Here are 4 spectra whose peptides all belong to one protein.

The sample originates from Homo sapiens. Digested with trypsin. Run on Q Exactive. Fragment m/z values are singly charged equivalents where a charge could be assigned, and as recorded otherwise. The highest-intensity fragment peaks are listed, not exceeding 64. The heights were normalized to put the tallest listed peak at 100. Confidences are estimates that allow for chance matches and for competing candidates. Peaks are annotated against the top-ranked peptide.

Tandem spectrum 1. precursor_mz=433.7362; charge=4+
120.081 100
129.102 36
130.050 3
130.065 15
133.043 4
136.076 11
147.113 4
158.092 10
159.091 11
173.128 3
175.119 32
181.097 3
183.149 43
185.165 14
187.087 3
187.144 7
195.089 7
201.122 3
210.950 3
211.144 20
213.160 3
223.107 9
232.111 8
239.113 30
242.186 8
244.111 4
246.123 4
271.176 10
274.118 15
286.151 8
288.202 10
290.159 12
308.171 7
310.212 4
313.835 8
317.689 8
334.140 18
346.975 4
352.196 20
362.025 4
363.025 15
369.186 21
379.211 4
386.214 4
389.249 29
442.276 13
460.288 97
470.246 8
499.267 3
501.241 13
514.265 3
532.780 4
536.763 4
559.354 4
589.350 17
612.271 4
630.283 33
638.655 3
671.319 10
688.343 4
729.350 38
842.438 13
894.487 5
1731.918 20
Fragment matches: 175.119 is y1+, 288.202 is y2+, 389.249 is y3+, 460.288 is y4+, 559.354 is y5+, 239.113 is b2+, 352.196 is b3+, 499.267 is b4+, 671.319 is b6+, 536.763 is b9++, 158.092 is y1-NH3+, 271.176 is y2-NH3+, 442.276 is y4-H2O+, 894.487 is b8-H2O+, 1731.918 is parent+, 173.128 is internal TV-CO, 201.122 is internal TV, 242.186 is internal KL, 120.081 is imm. F, 133.043 is imm. C(cam)
Top hit: HTLFGDKLC[Carbamidomethyl]TVATLR (almost certain)

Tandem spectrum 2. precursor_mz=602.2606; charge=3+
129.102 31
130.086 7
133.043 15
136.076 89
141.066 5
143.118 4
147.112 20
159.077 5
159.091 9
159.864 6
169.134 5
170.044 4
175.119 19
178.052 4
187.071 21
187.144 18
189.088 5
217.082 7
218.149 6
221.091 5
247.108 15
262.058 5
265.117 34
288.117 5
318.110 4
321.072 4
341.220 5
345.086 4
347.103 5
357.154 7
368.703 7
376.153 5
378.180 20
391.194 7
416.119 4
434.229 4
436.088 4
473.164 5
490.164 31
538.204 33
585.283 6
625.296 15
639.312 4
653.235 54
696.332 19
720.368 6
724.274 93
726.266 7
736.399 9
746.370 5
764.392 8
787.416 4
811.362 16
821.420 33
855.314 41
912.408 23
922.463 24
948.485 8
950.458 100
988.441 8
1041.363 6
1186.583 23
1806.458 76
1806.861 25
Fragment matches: 147.112 is y1+, 218.149 is y2+, 378.180 is y3+, 538.204 is y4+, 653.235 is y5+, 724.274 is y6+, 855.314 is y7+, 1041.363 is y9+, 764.392 is b6+, 821.420 is b7+, 950.458 is b8+, 129.102 is y1-H2O+, 130.086 is y1-NH3+, 746.370 is b6-H2O+, 187.144 is a2+, 736.399 is a6+, 922.463 is a8+, 159.077 is internal GE-CO, 187.071 is internal GE, 221.091 is internal YG, 247.108 is internal TY-H2O, 265.117 is internal TY, 318.110 is internal GEM, 347.103 is internal ADC[Carbamidomethyl], 133.043 is imm. C(cam), 136.076 is imm. Y
Top hit: TLRETYGEMADC[Carbamidomethyl]C[Carbamidomethyl]AK (almost certain)

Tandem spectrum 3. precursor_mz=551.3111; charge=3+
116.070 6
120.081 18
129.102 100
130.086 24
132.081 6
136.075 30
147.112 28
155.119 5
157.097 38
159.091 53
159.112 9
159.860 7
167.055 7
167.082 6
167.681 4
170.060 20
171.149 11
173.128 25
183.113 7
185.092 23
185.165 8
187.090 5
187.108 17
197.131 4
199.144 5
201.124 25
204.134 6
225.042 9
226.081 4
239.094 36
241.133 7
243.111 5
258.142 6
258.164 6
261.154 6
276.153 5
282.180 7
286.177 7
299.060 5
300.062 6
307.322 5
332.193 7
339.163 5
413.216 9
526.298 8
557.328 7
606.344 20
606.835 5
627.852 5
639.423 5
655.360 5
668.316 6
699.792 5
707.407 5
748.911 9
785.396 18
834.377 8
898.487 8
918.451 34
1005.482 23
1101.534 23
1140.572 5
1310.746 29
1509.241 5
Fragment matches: 147.112 is y1+, 276.153 is y2+, 413.216 is y3+, 526.298 is y4+, 785.396 is y6+, 898.487 is y7+, 1140.572 is y9+, 201.124 is b2+, 129.102 is y1-H2O+, 130.086 is y1-NH3+, 258.142 is y2-H2O+, 183.113 is b2-H2O+, 282.180 is b3-H2O+, 173.128 is a2+, 286.177 is internal SVV
Top hit: LSVVLNQLC[Carbamidomethyl]VLHEK (almost certain)

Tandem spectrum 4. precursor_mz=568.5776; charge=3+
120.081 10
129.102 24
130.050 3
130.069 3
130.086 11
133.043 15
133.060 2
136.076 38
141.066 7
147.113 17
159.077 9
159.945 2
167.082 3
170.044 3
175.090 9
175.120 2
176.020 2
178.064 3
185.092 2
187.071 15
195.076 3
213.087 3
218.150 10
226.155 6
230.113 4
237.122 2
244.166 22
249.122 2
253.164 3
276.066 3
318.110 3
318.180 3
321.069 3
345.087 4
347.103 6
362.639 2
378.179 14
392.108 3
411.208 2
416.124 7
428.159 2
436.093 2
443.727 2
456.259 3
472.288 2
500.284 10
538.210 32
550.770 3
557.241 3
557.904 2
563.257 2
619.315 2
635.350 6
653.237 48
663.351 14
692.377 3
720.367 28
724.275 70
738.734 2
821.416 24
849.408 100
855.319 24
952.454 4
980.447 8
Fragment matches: 147.113 is y1+, 218.150 is y2+, 378.179 is y3+, 538.210 is y4+, 653.237 is y5+, 724.275 is y6+, 362.639 is y6++, 855.319 is y7+, 428.159 is y7++, 500.284 is b4+, 663.351 is b5+, 720.367 is b6+, 849.408 is b7+, 980.447 is b8+, 129.102 is y1-H2O+, 130.086 is y1-NH3+, 253.164 is b2-NH3+, 472.288 is a4+, 635.350 is a5+, 821.416 is a7+, 952.454 is a8+, 159.077 is internal GE-CO, 187.071 is internal GE, 276.066 is internal DC[Carbamidomethyl], 318.110 is internal GEM, 321.069 is internal C[Carbamidomethyl]C[Carbamidomethyl], 347.103 is internal ADC[Carbamidomethyl], 392.108 is internal C[Carbamidomethyl]C[Carbamidomethyl]A, 436.093 is internal DC[Carbamidomethyl]C[Carbamidomethyl], 133.043 is imm. C(cam), 136.076 is imm. Y
Top hit: LRETYGEMADC[Carbamidomethyl]C[Carbamidomethyl]AK (almost certain)

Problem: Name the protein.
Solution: Albumin (ALB, P02768).

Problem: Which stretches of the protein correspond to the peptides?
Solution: HTLFGDKLCTVATLR (91-105), TLRETYGEMADCCAK (103-117), LRETYGEMADCCAK (104-117), LSVVLNQLCVLHEK (477-490).

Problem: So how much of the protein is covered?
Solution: Coverage: 41 of 609 residues, 7%.